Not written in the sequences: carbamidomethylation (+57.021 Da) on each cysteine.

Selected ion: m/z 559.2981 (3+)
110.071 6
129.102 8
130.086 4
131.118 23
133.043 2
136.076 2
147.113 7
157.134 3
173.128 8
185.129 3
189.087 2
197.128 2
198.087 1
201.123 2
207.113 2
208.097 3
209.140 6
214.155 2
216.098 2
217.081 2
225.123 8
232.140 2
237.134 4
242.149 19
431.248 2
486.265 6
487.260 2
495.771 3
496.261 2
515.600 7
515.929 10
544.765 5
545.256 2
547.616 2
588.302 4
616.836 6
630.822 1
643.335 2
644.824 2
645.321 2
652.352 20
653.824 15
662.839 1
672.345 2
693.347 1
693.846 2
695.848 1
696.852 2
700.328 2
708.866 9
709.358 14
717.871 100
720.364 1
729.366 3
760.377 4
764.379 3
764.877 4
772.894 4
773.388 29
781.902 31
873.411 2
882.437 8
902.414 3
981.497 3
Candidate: LQMALEESRRDTVK [very high]
PTMs: none
Calculated monoisotopic mass: 1674.8723 Da
Bond coverage: 7 of 13
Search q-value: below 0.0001
Order taken from the database: L5-E6, S8-V13
Peak assignments: y(1)-H2O+ = 129.102 | y(1)-NH3+ = 130.086 | y(1)+ = 147.113 | internal AL-CO = 157.134 | internal TV-CO = 173.128 | internal AL = 185.129 | internal ES-CO = 189.087 | internal TV = 201.123 | a(2)+ = 214.155 | internal ES = 217.081 | b(2)-NH3+ = 225.123 | b(2)+ = 242.149 | y(7)++ = 431.248 | y(8)-NH3++ = 487.260 | y(8)++ = 495.771 | y(10)++ = 616.836 | y(11)++ = 652.352 | y(12)-H2O++ = 708.866 | y(12)-NH3++ = 709.358 | y(12)++ = 717.871 | y(13)-H2O++ = 772.894 | y(13)-NH3++ = 773.388 | y(13)++ = 781.902

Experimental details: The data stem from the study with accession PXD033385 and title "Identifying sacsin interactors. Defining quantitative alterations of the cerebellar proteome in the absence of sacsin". Species listed for the study: Homo sapiens and Mus musculus. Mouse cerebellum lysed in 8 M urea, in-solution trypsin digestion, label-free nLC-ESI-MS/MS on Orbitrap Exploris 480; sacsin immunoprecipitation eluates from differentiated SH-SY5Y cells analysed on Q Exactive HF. The sample: strain: C57BL/6; material: cerebellum; genotype: wild type; extract: whole tissue lysate (8 M urea); method: Orbitrap Exploris 480. The sample was digested using trypsin. The method of fragmentation was HCD.